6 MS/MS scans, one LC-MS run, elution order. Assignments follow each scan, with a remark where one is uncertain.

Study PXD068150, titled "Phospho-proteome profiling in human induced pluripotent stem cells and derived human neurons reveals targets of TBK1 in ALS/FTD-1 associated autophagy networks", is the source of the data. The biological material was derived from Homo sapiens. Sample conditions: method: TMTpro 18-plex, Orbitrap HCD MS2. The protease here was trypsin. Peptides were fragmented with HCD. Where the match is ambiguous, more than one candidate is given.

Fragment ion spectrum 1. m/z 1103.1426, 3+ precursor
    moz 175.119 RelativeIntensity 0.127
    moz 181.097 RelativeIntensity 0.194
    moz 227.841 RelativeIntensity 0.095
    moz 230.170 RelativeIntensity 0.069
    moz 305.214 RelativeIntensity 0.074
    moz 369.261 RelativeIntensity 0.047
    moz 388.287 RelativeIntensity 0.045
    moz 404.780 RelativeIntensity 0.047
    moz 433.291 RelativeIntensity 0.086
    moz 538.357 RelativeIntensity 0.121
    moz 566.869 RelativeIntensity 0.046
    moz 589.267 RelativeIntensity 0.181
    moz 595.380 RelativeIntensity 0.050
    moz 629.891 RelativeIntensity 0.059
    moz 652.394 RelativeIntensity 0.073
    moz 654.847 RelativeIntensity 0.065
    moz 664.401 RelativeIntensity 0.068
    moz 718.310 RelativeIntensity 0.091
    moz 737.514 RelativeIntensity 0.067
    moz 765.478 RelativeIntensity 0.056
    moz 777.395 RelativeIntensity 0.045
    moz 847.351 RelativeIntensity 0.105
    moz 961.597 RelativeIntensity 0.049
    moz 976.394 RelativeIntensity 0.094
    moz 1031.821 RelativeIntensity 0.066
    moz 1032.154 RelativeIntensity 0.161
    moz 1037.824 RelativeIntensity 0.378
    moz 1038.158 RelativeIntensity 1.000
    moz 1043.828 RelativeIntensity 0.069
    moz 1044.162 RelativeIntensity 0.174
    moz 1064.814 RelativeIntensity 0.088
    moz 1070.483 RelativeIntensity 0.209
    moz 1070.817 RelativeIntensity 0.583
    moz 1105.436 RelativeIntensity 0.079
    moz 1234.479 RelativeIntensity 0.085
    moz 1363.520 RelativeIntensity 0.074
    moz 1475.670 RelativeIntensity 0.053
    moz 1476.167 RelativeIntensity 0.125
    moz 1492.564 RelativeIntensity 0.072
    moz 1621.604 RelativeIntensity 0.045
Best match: [TMTpro]-K[TMTpro]AGPLGGS[Phospho]S[Phospho]YEEEEEEEEGGGGGER
Assignment confidence: fair
Close rivals: [TMTpro]-K[TMTpro]AGPLGGS[Phospho]SY[Phospho]EEEEEEEEGGGGGER [speculative]
Too few site-determining ions to place the modification firmly.
Assigned peaks, taking the likeliest candidate: 175.119 = y1, 181.097 = y3++, 305.214 = cleaved tag, 369.261 = b1++, 404.780 = b2++, 433.291 = b3++, 538.357 = b5++, 566.869 = b6++, 589.267 = y7, 595.380 = b7++, 629.891 = b8-H3PO4++, 718.310 = y8, 737.514 = b1, 847.351 = y9, 976.394 = y10, 1070.483 = precursor-H3PO4+++, 1070.817 = precursor-H3PO4+++ 13C, 1105.436 = y11, 1234.479 = y12, 1363.520 = y13, 1492.564 = y14, 1621.604 = y15

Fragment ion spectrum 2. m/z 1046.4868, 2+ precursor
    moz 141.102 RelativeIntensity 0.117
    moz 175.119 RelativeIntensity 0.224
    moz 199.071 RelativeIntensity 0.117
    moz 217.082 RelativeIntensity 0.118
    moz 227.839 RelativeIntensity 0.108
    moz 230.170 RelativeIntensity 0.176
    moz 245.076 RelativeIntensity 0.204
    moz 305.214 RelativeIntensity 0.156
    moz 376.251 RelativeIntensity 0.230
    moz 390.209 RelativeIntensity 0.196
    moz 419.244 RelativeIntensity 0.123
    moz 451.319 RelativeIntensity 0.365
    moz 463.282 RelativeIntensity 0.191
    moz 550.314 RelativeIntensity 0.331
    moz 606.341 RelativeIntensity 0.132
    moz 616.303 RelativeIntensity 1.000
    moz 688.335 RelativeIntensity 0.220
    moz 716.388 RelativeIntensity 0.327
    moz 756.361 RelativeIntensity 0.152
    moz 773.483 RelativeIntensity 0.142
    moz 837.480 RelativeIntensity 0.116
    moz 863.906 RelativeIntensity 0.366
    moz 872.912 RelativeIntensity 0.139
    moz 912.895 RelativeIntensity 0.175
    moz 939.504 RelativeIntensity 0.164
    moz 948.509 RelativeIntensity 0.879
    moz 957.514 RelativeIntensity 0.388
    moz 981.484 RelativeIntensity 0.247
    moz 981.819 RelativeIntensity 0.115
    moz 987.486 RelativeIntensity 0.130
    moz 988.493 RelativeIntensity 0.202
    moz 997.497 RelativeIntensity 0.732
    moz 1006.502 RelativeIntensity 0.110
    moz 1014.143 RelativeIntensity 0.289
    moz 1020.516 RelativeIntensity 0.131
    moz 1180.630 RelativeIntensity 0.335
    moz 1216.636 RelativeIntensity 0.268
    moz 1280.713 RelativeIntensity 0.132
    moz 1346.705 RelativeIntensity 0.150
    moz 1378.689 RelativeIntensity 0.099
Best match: [TMTpro]-ASSPS[Phospho]PLTIGT[Phospho]PESQR
Assignment confidence: good
Assigned peaks: 175.119 = y1, 199.071 = ES-H2O internal, 217.082 = ES internal, 305.214 = cleaved tag, 376.251 = b1, 390.209 = y3, 463.282 = b2, 550.314 = b3, 616.303 = y5, 716.388 = b5-H3PO4, 756.361 = y7-H3PO4, 997.497 = precursor-H3PO4++, 1180.630 = y11-H3PO4, 1378.689 = b11-H3PO4

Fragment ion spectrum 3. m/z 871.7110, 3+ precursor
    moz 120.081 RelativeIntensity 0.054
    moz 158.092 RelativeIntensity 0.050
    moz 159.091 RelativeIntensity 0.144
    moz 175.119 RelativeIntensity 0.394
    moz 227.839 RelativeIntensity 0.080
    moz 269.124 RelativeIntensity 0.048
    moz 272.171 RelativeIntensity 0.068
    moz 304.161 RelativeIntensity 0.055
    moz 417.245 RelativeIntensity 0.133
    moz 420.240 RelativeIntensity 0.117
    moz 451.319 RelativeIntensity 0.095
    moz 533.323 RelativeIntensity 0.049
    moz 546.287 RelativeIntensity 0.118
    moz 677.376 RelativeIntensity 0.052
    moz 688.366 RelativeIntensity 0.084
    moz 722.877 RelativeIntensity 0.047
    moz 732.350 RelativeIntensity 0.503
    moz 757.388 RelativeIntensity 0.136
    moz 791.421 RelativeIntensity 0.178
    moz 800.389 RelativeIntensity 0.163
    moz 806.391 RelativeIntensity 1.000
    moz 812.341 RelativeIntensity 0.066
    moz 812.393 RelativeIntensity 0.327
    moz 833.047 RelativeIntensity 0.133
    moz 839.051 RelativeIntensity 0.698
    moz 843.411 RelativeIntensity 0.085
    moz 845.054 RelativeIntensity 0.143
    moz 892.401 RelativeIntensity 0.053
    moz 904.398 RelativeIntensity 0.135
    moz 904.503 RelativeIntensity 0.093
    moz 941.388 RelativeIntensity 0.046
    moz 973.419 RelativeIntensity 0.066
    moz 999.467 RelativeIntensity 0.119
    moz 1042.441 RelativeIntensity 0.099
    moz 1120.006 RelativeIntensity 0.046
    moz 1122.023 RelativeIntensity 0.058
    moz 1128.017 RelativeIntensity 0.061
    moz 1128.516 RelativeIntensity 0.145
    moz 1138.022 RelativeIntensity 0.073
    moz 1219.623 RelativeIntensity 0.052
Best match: [TMTpro]-DLSGNLWERS[Phospho]S[Phospho]GDGEELER
Assignment confidence: firm
Assigned peaks: 158.092 = y1-NH3, 159.091 = imm W, 175.119 = y1, 304.161 = y2, 417.245 = y3, 420.240 = b1, 533.323 = b2, 546.287 = y4, 677.376 = b4, 688.366 = b9++, 722.877 = b10-H3PO4++, 732.350 = y6, 791.421 = b5, 839.051 = precursor-H3PO4+++, 892.401 = b13-H3PO4++, 904.398 = y8, 904.503 = b6, 941.388 = b13++, 973.419 = y9-H3PO4, 1219.623 = b8

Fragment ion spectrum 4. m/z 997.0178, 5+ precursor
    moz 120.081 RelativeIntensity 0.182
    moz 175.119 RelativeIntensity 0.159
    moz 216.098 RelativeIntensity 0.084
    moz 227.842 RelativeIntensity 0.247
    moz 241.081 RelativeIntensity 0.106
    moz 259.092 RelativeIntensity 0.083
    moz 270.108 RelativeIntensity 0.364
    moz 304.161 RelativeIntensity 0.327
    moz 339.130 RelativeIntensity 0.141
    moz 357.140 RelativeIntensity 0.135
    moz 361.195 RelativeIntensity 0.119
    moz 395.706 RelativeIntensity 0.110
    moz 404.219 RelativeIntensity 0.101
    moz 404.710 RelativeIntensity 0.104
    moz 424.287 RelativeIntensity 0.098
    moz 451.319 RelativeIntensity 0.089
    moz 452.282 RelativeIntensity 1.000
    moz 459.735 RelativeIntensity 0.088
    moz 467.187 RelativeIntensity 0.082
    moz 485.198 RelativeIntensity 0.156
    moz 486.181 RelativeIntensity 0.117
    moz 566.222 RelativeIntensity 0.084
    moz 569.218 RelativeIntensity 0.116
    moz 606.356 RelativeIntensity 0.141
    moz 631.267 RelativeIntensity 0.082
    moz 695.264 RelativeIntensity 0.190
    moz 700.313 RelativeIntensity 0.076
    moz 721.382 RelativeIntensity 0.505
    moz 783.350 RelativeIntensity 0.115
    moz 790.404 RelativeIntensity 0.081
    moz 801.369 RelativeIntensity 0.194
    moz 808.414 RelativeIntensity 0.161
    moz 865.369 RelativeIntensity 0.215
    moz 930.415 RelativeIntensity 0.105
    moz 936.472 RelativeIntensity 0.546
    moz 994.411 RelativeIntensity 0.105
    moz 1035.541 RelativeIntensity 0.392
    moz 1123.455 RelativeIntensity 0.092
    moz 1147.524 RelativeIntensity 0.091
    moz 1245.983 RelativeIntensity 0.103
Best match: [TMTpro]-FPGDSQVPGDS[Phospho]ETLTFQALPSRDSS[Phospho]EEEEEEEEGLEM[Oxidation]DER
Assignment confidence: speculative
Close rivals: [TMTpro]-FPGDSQVPGDS[Phospho]ETLTFQALPSRDS[Phospho]SEEEEEEEEGLEM[Oxidation]DER [speculative]; [TMTpro]-FPGDSQVPGDS[Phospho]ETLTFQALPS[Phospho]RDSSEEEEEEEEGLEM[Oxidation]DER [speculative]; [TMTpro]-FPGDSQVPGDSETLTFQALPS[Phospho]RDSS[Phospho]EEEEEEEEGLEM[Oxidation]DER [speculative]
Too few site-determining ions to place the modification firmly.
Assigned peaks, taking the likeliest candidate: 120.081 = imm F, 175.119 = y1, 216.098 = SQ internal, 241.081 = EE-H2O internal, 259.092 = EE internal, 270.108 = PGD internal, 304.161 = y2, 339.130 = y5-H2O++, 357.140 = PGDS internal, 424.287 = a1, 452.282 = b1, 485.198 = PGDSQ internal, 566.222 = y4, 606.356 = b3, 631.267 = y5-CH4SO, 695.264 = y5, 721.382 = b4, 790.404 = b5-H2O, 801.369 = y7-CH4SO, 808.414 = b5, 865.369 = y7, 930.415 = y8-CH4SO, 936.472 = b6, 994.411 = y8, 1035.541 = b7, 1123.455 = y9

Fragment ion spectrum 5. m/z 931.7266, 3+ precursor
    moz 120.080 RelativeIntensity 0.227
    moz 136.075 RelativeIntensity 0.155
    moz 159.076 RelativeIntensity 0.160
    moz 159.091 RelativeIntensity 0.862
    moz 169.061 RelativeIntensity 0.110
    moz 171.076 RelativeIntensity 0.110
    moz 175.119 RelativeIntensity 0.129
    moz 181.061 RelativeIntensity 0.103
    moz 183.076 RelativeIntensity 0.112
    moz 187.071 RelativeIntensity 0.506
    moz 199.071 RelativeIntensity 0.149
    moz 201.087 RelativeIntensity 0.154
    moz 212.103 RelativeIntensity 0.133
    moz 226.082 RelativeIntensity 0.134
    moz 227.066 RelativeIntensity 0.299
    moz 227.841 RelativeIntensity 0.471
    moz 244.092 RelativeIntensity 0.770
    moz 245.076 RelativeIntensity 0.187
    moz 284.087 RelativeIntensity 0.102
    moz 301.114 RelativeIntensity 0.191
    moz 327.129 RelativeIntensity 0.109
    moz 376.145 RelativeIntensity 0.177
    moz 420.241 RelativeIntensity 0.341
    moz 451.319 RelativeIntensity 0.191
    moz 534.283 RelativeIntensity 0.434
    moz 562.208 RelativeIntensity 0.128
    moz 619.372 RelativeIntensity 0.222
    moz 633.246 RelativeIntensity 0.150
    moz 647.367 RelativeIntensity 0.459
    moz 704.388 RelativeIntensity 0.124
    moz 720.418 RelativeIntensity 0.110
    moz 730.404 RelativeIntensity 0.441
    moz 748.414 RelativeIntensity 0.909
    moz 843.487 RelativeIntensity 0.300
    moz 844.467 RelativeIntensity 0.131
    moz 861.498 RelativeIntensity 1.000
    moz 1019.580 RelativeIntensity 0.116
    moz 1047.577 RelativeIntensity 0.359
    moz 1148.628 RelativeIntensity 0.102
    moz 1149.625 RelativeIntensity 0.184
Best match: [TMTpro]-DNLTLWTS[Phospho]DTQGDEAEAGEGGEN
Assignment confidence: tentative
Close rivals: [TMTpro]-DNLTLWTSDT[Phospho]QGDEAEAGEGGEN [speculative]
Too few site-determining ions to place the modification firmly.
Assigned peaks, taking the likeliest candidate: 159.076 = GE-CO internal, 159.091 = imm W, 169.061 = GE-H2O internal, 183.076 = EA-H2O internal, 187.071 = GE internal, 201.087 = EA internal, 244.092 = y2-H2O, 245.076 = y2-NH3, 301.114 = y3-H2O, 376.145 = y4, 420.241 = b1, 534.283 = b2, 562.208 = y6, 619.372 = a3, 633.246 = y7, 647.367 = b3, 720.418 = a4, 730.404 = b4-H2O, 748.414 = b4, 843.487 = b5-H2O, 844.467 = b5-NH3, 861.498 = b5, 1019.580 = a6, 1047.577 = b6, 1148.628 = b7

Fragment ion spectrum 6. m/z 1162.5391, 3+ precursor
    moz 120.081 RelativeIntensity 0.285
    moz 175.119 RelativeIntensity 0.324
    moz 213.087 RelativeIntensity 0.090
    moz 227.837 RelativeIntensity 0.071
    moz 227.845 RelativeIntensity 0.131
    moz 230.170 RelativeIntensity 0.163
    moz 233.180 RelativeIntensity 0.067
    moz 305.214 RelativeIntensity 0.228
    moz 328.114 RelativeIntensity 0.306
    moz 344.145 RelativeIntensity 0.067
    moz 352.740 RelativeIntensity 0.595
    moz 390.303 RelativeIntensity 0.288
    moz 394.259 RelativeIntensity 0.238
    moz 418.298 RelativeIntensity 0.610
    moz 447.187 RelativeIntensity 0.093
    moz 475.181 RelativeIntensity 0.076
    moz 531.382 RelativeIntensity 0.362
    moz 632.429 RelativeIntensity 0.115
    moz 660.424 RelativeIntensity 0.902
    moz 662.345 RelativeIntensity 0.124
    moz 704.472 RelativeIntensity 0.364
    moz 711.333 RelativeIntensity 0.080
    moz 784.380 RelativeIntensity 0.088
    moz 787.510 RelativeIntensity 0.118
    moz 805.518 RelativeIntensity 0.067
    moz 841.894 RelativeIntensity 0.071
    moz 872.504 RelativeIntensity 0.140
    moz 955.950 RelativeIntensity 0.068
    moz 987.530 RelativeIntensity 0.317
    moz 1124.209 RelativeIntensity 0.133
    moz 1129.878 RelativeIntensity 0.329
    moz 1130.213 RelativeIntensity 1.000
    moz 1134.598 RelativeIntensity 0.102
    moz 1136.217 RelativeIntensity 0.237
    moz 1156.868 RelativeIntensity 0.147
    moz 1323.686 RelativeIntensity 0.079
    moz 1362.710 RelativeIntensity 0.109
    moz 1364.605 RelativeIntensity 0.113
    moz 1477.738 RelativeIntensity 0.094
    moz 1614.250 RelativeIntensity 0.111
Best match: [TMTpro]-ILEPDDFLDDLDDEDYEEDT[Phospho]PK[TMTpro]R
Assignment confidence: firm
Assigned peaks: 120.081 = imm F, 175.119 = y1, 213.087 = PD internal, 305.214 = cleaved tag, 328.114 = PDD internal, 344.145 = LDD internal, 352.740 = y3++, 390.303 = a1, 394.259 = y4-H3PO4++, 418.298 = b1, 475.181 = PDDF internal, 531.382 = b2, 632.429 = a3, 660.424 = b3, 662.345 = y8-H3PO4++, 704.472 = y3, 711.333 = y8++, 784.380 = y10-H3PO4++, 787.510 = y4-H3PO4, 841.894 = y11-H3PO4++, 872.504 = b5, 955.950 = y13-H3PO4++, 987.530 = b6, 1129.878 = precursor-H3PO4+++, 1130.213 = precursor-H3PO4+++ 13C, 1134.598 = b7, 1156.868 = precursor-NH3+++, 1323.686 = y8-H3PO4, 1362.710 = b9, 1364.605 = y20-H3PO4++, 1477.738 = b10